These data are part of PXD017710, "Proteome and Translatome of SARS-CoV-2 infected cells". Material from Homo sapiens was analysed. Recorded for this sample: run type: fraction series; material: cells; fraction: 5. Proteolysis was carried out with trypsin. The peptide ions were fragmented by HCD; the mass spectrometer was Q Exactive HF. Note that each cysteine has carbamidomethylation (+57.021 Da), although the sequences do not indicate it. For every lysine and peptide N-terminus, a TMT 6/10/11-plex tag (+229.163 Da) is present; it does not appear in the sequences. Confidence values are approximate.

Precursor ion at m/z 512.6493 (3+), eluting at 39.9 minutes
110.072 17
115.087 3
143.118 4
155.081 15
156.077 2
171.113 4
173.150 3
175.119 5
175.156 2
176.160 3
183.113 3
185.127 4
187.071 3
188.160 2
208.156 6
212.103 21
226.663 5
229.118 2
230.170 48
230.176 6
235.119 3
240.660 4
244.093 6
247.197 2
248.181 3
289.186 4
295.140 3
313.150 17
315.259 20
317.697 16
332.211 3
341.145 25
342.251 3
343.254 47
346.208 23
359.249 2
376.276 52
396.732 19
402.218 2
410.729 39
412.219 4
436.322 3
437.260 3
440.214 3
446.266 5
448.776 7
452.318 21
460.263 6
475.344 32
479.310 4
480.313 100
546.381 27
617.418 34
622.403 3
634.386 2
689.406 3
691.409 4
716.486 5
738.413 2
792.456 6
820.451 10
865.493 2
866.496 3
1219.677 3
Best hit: IHPGGEVAAVK (secure, 99%)
Precursor mass error: +1.5 ppm
Protein match: Major facilitator superfamily domain-containing protein 10 (MFSD10, Q14728)
Protein positions: 330-340
Organism: Homo sapiens
Measured neutral mass: 1534.926 Da
Residues whose order the peaks leave open: none
Fragment annotation: immonium H at 110.072, internal VA-CO at 143.118, internal PG at 155.081, internal VA at 171.113, internal GE at 187.071, internal PGG at 212.103, internal EV at 229.118, cleaved tag at 230.170, internal HP at 235.119, b2++ at 240.660, internal GGE at 244.093, b3++ at 289.186, a1 at 315.259, b4++ at 317.697, internal PGGE at 341.145, b1 at 343.254, b5++ at 346.208, y1-NH3 at 359.249, y1 at 376.276, b6++ at 410.729, internal PGGEV at 440.214, a2 at 452.318, b7++ at 460.263, y2 at 475.344, b2 at 480.313, y3 at 546.381, y4 at 617.418, b4 at 634.386, b5 at 691.409, y5 at 716.486, a6 at 792.456, b6 at 820.451